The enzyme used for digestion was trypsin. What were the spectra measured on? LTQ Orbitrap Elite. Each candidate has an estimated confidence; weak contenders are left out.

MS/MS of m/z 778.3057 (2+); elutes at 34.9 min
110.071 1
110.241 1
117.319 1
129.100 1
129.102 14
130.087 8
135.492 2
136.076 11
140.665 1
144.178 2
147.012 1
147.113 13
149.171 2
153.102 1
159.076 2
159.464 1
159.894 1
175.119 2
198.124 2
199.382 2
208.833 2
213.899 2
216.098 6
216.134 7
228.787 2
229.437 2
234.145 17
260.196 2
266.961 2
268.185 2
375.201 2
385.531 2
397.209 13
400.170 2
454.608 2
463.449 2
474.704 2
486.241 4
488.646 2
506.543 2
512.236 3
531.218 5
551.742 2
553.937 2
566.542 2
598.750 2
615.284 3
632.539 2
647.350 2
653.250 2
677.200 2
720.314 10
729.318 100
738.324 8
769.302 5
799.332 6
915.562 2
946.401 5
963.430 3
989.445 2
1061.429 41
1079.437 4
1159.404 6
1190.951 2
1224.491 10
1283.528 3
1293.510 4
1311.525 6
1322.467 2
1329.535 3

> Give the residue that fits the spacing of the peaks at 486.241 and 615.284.
A residue mass of 129.043, that of glutamate (E), matches the observed gap of 129.043.

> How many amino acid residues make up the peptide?
12 residues long.

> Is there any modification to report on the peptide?
Yes - phosphorylation on S7.

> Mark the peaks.
y1 at 147.113; y2 at 234.145; y3 at 397.209; y4 at 512.236; b2 at 216.098; b4 at 486.241; b5 at 615.284; b9 at 1159.404; b10 at 1322.467; y1-H2O at 129.102; y1-NH3 at 130.087; y2-H2O at 216.134; b7-H3PO4 at 799.332; b7-H3PO4(2+) at 400.170; b8-H3PO4 at 946.401; b9-H3PO4 at 1061.429; b9-H3PO4(2+) at 531.218; b10-H3PO4 at 1224.491; b11-H3PO4 at 1311.525; precursor-H3PO4(2+) at 729.318; precursor-H2O(2+) at 769.302; imm Y at 136.076

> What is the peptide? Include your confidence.
- SQNREDS(ph)FDYSK (99%)

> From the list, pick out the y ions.
y1, y2, y3 and y4.

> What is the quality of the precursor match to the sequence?
Referenced to the computed m/z of 778.3067, the error is -1.2 ppm.